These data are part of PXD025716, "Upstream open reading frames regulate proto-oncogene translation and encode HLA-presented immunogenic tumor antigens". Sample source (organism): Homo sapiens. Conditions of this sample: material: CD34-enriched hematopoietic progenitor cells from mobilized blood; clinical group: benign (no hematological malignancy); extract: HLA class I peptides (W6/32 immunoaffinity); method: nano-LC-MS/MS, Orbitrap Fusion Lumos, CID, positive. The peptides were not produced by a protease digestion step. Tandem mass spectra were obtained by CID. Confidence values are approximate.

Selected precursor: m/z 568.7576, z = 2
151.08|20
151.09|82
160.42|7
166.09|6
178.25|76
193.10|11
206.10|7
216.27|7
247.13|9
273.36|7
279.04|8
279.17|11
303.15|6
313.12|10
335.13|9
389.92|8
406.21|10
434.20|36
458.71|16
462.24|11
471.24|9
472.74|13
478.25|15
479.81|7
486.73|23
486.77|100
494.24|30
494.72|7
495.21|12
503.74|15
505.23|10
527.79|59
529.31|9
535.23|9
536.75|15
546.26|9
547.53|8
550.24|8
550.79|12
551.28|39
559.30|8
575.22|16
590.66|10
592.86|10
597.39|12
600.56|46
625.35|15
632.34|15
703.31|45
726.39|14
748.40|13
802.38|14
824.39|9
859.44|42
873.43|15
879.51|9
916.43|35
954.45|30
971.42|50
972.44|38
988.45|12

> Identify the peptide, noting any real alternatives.
GYNVKFDM(ox)F (very strong)

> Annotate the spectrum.
166.09 is y1 | 313.12 is y2 | 575.22 is y4 | 703.31 is y5 | 802.38 is y6 | 916.43 is y7 | 458.71 is y7++ | 335.13 is b3 | 434.20 is b4 | 824.39 is b7 | 971.42 is b8 | 193.10 is a2 | 406.21 is a4 | 536.75 is precursor-CH4SO++

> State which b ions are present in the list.
b3, b4, b7 and b8.

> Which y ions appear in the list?
y1, y2, y4, y5, y6 and y7.

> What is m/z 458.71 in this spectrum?
The m/z 458.71 peak is y7++, meaning the last 7 residues (NVKFDMF), charge 2+.